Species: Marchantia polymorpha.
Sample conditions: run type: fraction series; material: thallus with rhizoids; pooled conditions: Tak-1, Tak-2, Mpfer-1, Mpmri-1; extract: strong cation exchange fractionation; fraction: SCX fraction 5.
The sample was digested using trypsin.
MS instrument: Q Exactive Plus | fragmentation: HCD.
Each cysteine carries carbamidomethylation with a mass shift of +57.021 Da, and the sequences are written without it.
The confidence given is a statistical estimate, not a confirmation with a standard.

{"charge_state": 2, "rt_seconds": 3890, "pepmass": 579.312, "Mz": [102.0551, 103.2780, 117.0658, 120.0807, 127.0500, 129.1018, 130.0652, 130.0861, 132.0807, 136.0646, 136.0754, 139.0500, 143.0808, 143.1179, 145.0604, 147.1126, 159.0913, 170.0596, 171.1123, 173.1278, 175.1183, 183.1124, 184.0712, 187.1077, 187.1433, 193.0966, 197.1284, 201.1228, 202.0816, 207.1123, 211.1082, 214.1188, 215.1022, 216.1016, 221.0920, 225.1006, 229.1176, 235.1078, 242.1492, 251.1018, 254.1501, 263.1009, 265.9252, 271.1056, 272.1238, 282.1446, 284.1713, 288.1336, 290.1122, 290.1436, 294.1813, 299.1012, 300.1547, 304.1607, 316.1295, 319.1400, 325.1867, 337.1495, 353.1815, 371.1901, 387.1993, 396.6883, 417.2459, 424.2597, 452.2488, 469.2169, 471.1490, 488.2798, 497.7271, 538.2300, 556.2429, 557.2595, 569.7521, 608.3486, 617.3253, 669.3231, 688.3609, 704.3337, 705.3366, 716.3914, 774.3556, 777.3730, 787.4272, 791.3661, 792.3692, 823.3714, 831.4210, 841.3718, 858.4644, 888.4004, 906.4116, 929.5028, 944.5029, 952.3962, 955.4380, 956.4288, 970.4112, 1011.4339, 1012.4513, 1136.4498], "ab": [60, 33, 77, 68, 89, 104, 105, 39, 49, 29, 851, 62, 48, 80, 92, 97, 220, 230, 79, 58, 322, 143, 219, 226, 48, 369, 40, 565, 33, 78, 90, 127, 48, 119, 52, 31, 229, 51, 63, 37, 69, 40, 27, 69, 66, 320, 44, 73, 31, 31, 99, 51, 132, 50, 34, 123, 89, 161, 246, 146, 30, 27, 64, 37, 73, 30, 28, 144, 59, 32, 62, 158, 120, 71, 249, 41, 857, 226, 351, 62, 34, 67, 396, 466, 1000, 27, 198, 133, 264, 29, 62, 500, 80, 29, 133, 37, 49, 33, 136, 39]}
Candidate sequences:
1) EVAAVAEALER - 99%
Modifications: none; Molecular formula: C49H84N14O18; Monoisotopic mass: 1156.6088 Da; Bond coverage: 9 of 10; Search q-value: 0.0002; Taxon: Marchantia polymorpha; Neutral mass: 1156.609 Da; Order taken from the database: E1-V2
Fragment ions:
102.06	a1
175.12	y1
201.12	a2
211.11	b2-H2O
229.12	b2
242.15	internal VAA
272.12	internal AEA
282.14	b3-H2O
300.15	b3
304.16	y2
353.18	b4-H2O
371.19	b4
417.25	y3
452.25	b5-H2O
488.28	y4
617.33	y5
688.36	y6
787.43	y7
858.46	y8
929.50	y9
Probable second peptide in the scan: GGVIDEEALVR/2 at m/z 579.31, with b3 214.12, y6 716.39, y7 831.42, y8 944.50